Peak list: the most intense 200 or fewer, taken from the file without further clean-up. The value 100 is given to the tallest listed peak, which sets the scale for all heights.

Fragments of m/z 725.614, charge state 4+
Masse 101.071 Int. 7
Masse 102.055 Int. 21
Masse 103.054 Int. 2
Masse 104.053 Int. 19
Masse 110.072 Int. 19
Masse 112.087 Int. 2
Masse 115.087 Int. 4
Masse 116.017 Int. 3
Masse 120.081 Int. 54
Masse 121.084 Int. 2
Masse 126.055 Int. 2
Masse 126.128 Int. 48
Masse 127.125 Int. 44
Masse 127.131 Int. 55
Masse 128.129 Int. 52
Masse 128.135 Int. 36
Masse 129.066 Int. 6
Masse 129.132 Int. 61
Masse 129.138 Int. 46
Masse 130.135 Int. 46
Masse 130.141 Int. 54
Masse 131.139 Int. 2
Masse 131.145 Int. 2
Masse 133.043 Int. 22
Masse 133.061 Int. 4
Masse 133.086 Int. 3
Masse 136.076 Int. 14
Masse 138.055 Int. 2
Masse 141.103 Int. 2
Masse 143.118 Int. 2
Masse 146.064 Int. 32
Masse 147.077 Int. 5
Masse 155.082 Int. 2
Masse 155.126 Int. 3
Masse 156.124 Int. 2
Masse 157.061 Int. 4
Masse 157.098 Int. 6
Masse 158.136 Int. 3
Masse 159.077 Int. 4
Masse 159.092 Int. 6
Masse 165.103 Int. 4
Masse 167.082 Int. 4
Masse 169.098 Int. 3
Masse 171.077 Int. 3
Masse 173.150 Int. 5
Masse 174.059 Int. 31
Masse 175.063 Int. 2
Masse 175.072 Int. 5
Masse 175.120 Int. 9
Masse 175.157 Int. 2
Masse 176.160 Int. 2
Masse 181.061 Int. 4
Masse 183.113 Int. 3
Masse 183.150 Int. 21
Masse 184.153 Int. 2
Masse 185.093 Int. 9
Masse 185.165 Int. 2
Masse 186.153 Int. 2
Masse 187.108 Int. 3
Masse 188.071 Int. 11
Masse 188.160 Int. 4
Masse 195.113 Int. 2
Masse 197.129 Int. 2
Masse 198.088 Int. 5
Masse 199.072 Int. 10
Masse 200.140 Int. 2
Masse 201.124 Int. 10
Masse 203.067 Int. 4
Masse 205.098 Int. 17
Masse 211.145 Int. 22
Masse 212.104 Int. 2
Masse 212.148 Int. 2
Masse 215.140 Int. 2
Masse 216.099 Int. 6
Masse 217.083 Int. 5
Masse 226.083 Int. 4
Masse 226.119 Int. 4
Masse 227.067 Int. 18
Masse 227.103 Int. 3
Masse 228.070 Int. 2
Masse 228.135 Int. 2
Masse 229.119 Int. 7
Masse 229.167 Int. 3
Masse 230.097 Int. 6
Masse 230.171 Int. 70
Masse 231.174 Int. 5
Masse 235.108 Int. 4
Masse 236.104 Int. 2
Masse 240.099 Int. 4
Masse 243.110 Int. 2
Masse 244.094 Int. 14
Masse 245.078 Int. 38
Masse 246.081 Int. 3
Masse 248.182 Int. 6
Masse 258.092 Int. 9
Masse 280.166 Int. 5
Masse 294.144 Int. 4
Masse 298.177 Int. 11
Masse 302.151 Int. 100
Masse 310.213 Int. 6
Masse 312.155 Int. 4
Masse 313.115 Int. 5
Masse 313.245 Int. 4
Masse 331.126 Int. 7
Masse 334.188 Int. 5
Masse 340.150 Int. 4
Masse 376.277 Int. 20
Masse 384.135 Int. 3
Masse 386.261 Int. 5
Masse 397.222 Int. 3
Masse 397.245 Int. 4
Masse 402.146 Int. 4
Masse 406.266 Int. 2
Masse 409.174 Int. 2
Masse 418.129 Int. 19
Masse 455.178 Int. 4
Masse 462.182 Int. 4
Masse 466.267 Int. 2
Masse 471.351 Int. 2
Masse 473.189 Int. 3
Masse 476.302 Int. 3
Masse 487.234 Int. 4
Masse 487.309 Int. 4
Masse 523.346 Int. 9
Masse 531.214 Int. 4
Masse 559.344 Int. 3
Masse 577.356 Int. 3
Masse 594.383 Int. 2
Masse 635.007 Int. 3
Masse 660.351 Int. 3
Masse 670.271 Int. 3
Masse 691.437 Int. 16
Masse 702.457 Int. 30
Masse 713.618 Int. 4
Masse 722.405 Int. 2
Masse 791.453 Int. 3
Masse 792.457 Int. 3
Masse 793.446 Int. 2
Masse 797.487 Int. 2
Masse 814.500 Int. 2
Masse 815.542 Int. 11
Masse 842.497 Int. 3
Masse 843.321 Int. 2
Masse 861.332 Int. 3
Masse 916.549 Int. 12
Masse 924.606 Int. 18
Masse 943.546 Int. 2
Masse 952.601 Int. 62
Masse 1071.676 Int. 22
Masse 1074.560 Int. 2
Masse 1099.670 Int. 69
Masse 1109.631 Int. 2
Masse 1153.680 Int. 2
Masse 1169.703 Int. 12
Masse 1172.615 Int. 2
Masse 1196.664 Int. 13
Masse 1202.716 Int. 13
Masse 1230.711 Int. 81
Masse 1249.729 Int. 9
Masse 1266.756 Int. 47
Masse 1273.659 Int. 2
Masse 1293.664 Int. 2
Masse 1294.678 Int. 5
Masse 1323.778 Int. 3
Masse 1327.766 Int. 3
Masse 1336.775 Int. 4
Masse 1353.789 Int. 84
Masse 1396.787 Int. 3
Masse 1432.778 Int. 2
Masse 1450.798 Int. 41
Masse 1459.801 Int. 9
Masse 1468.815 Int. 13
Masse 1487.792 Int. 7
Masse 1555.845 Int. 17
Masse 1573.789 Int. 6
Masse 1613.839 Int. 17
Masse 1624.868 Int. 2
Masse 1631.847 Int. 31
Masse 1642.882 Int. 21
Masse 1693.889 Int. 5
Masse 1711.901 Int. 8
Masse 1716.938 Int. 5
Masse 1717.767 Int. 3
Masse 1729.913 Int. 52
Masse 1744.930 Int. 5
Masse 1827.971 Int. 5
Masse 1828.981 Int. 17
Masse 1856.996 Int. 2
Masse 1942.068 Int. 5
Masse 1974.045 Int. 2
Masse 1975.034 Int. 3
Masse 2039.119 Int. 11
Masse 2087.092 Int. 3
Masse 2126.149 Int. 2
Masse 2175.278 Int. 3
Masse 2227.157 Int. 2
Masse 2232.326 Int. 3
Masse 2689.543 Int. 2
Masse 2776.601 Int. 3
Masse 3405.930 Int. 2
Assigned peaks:
* 376.277 = y1+ +K[TMT6plex]
* 523.346 = y2+ +F
* 594.383 = y3+ +A
* 691.437 = y4+ +P
* 916.549 = y6+ +PQ
* 1169.703 = y8+ +PR
* 1266.756 = y9+ +P
* 1353.789 = y10+ +S
* 1468.815 = y11+ +D
* 1555.845 = y12+ +S
* 1642.882 = y13+ +S
* 1729.913 = y14+ +S
* 1828.981 = y15+ +V
* 1942.068 = y16+ +L
* 2039.119 = y17+ +P
* 2126.149 = y18+ +S
* 174.059 = b1+ +[Acetyl]-M
* 418.129 = b3+ +ED
* 531.214 = b4+ +L
* 861.332 = b7+ +DQS
* 577.356 = y3-NH3+
* 1249.729 = y9-NH3+
* 1450.798 = y11-H2O+
* 1624.868 = y13-H2O+
* 1711.901 = y14-H2O+
* 843.321 = b7-H2O+
* 146.064 = a1+
* 280.166 = int(SPL-H2O)
* 298.177 = int(SPL)
* 310.213 = int(PLV)
* 313.115 = int(DQS-H2O)
* 331.126 = int(DQS)
* 397.245 = int(SPLV)
* 473.189 = int(EDLD)
* 101.071 = Imm-Q
* 102.055 = Imm-E
* 104.053 = Imm-M
* 112.087 = Imm-R-NH3
* 120.081 = Imm-F
* 230.171 = tag ion
* 126.128 = reporter ion
* 127.125 = reporter ion
* 127.131 = reporter ion
* 128.129 = reporter ion
* 128.135 = reporter ion
* 129.132 = reporter ion
* 129.138 = reporter ion
* 130.135 = reporter ion
* 130.141 = reporter ion
* 131.139 = reporter ion
* 131.145 = reporter ion
* 121.084 = Imm-F isotope
* 175.063 = b1+ isotope
* 231.174 = tag ion isotope
Proposed peptide: [Acetyl]-MEDLDQSPLVSSSDSPPRPQPAFK[TMT6plex]
How sure: 0.99
PTMs: acetylation on the N-terminus and a TMT 6/10/11-plex tag on K24 | Monoisotopic mass: 2898.4272 Da | Intensity explained: 51% | Bonds covered: 19 of 23 | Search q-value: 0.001 | Protein: Reticulon-4 (RTN4, Q9NQC3) | Protein positions: 1-24 | Species: Homo sapiens | Precursor neutral mass: 2898.427 Da | Residues whose order the peaks leave open: E2-D3, D5-Q6, P17-R18, P19-Q20

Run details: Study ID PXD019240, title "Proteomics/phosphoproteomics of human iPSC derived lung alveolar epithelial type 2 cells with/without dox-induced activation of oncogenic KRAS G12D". The sample comes from Homo sapiens. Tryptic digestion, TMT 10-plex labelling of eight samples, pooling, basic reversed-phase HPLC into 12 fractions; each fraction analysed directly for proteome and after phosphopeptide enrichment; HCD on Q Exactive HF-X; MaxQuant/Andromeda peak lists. The sample: strain: iPSC line with NKX2-1 GFP and SFTPC tdTomato reporters; material: iPSC-derived alveolar epithelial type 2 cells; genotype: doxycycline-inducible KRAS G12D in AAVS1; extract: whole proteome; tmt mix: doxycycline vs vehicle. Peptides were generated by digestion with trypsin. The peptides were measured on Q Exactive HF-X. Fragment m/z values are singly charged equivalents where a charge could be assigned, and as recorded otherwise.